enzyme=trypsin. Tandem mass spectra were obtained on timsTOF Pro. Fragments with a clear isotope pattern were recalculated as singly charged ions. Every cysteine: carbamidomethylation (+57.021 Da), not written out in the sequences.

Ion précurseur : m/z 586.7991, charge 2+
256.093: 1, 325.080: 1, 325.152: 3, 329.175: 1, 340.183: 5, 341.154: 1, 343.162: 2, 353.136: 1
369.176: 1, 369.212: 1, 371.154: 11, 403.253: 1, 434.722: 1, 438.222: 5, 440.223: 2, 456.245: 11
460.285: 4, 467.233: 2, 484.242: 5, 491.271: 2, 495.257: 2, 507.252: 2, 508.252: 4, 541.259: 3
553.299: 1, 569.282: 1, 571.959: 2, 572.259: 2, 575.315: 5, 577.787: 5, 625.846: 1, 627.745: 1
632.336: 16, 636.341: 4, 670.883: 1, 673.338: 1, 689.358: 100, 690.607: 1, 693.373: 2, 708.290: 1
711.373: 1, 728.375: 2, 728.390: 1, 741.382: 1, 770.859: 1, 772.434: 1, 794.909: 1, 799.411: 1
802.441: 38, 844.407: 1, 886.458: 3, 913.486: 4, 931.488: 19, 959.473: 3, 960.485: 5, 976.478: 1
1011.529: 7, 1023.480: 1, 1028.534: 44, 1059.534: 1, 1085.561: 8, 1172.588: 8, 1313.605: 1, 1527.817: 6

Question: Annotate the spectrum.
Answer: {"y4": 460.285, "y5": 575.315, "y6": 632.336, "y7": 689.358, "y8": 802.441, "y9": 931.488, "y10": 1028.534, "y11": 1085.561, "b4": 371.154, "b5": 484.242, "b6": 541.259, "y9-H2O": 913.486, "a4": 343.162, "a5": 456.245, "prec-H2O++": 577.787, "prec": 1172.588}

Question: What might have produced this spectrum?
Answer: SGPELGGDATIR
Confidence: 99%

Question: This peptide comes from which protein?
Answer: Mineralization regulator ANKH (ANKH, Q9HCJ1), residues 224 to 235.

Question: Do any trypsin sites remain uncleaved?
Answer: Zero.

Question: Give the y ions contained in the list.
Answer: y4, y5, y6, y7, y8, y9, y10 and y11.